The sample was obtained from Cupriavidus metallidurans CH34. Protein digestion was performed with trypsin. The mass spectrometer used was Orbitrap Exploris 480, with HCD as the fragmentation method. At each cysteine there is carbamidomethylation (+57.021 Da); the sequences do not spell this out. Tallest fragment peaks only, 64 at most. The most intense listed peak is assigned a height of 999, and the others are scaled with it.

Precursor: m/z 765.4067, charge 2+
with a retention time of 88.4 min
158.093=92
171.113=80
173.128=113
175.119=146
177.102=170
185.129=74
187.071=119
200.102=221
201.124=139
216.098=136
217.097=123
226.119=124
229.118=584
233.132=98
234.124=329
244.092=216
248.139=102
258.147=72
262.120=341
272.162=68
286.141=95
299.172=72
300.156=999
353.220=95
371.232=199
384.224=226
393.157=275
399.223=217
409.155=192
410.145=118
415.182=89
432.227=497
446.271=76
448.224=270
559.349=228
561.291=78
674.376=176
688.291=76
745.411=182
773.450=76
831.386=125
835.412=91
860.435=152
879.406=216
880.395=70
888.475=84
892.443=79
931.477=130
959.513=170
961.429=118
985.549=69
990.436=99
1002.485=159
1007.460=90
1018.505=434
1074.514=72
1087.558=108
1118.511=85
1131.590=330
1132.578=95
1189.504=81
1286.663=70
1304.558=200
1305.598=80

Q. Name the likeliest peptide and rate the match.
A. LDAVISADAN[Deamidated]GELLK (almost certain)

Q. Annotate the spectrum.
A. 559.35 y5+, 674.38 y6+, 745.41 y7+, 860.44 y8+, 931.48 y9+, 1018.51 y10+, 1131.59 y11+, 229.12 b2+, 300.16 b3+, 399.22 b4+, 201.12 a2+, 272.16 a3+, 371.23 a4+, 244.09 internal-AN[Deamidated]G, 286.14 internal-DAV, 415.18 internal-N[Deamidated]GEL

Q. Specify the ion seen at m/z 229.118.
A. m/z 229.118 is b2+: the first 2 residues (LD), charge 1+.

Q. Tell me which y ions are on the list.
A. y5, y6, y7, y8, y9, y10 and y11.

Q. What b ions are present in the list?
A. b2, b3 and b4.